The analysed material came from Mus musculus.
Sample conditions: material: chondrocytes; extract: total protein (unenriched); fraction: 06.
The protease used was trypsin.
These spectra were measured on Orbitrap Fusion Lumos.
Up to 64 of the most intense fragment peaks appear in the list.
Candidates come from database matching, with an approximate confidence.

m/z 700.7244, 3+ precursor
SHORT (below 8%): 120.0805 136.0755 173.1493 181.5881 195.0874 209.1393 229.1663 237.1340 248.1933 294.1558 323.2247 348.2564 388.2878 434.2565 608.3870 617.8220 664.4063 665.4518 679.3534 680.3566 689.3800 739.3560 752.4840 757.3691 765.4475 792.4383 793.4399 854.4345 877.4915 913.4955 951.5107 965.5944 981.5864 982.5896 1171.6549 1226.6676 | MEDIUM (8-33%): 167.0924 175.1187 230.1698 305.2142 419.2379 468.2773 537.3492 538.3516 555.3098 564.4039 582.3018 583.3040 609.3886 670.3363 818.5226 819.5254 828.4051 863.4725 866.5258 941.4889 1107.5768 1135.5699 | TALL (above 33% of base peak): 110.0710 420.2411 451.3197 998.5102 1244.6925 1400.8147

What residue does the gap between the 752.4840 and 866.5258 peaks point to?
Spacing 114.0418 -> asparagine (N), residue mass 114.0429.

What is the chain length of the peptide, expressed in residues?
14 residues in total.

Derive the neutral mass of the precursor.
2099.151 Da, obtained as 3 × (m/z − 1.00728).

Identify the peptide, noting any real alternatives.
[+304.2071]-YSN[+0.9840]SALGHVNSTIK[+304.2071], probability 0.99

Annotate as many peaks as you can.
{"y1 +K[+304.2071]": 451.3197, "y2 +I": 564.4039, "y3 +T": 665.4518, "y4 +S": 752.4840, "y5 +N": 866.5258, "y6 +V": 965.5944, "b1 +[+304.2071]-Y": 468.2773, "b2 +S": 555.3098, "b3 +N[+0.9840]": 670.3363, "b4 +S": 757.3691, "b5 +A": 828.4051, "b6 +L": 941.4889, "b7 +G": 998.5102, "b8 +H": 1135.5699, "b9++ +V": 617.8220, "b4-H2O": 739.3560, "a6": 913.4955, "a8": 1107.5768, "int GHV": 294.1558, "immonium H": 110.0710, "immonium Y": 136.0755, "tag ion": 305.2142}